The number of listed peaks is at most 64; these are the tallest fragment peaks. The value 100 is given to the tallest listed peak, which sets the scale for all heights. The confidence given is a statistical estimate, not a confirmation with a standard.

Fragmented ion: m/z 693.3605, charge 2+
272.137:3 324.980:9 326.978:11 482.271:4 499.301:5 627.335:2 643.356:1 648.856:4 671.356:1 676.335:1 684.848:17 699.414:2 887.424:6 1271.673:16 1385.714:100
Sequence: NGTREETVPIRN
Conf.: 0.90
Alternatives: nothing close
PTMs: none; Monoisotopic mass: 1384.7059 Da; Precursor error: +0.4 ppm; Backbone bonds with an ion: 4 of 11; Source protein: Proteasome subunit beta (psmB1, A0A060HGL0); Protein's organism: Nitrososphaera viennensis
Peak assignments:
272.137 3 y2-NH3
324.980 9 ?
326.978 11 ?
482.271 4 y4-NH3
499.301 5 y4
627.335 2 b11^2
643.356 1 ?
648.856 4 ?
671.356 1 ?
676.335 1 ?
684.848 17 precursor-NH3^2
699.414 2 y6
887.424 6 b8
1271.673 16 y11
1385.714 100 precursor

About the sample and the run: Species of origin: Nitrososphaera viennensis EN76. Sample details: strain: EN76; material: cells; treatment: copper limitation (TETA chelator); time: 13 days; extract: TRIzol protein extract. The protease used was trypsin. The instrument was Q Exactive Plus. The peak lists were processed by MaxQuant, which moves fragments of known charge to their 1+ m/z.